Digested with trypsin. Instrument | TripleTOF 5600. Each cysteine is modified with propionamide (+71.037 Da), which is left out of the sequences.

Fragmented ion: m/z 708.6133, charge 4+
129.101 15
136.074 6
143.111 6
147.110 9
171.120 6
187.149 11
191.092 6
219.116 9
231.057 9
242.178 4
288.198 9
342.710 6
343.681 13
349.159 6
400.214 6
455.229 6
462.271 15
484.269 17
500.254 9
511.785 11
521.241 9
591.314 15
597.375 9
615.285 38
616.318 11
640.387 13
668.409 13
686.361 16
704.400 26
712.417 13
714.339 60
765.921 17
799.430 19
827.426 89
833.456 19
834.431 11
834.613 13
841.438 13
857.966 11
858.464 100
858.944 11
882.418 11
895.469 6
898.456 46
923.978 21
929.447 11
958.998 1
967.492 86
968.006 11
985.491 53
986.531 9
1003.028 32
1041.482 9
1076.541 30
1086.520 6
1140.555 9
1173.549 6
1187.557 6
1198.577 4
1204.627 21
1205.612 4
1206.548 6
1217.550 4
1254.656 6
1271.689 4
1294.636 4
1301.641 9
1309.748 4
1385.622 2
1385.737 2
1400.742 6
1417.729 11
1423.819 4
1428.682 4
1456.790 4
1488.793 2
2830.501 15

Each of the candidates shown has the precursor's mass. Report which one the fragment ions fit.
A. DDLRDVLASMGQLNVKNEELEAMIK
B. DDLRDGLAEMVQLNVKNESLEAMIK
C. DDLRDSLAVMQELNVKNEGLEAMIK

A; DDLRDVLASMGQLNVKNEELEAMIK. Matched b and y ions stand at 23 for A, 11 for B and 11 for C.

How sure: 0.99
Annotated peaks: 858.464 -> y15++, 827.426 -> b7, 967.492 -> y17++, 714.339 -> b6, 985.491 -> b9, 898.456 -> b8, 615.285 -> b5, 1003.028 -> y18++, 1076.541 -> y9, 704.400 -> y6, 923.978 -> y16++, 1204.627 -> y10, 799.430 -> a7, 833.456 -> y7, 765.921 -> y13++, 129.101 -> y1-H2O, 462.271 -> y4, 591.314 -> y5, 616.318 -> y16+++, 1417.729 -> y12, 500.254 -> b4, 147.110 -> y1, 231.057 -> b2, 1301.641 -> b12, 349.159 -> b6-NH3++, 1173.549 -> b11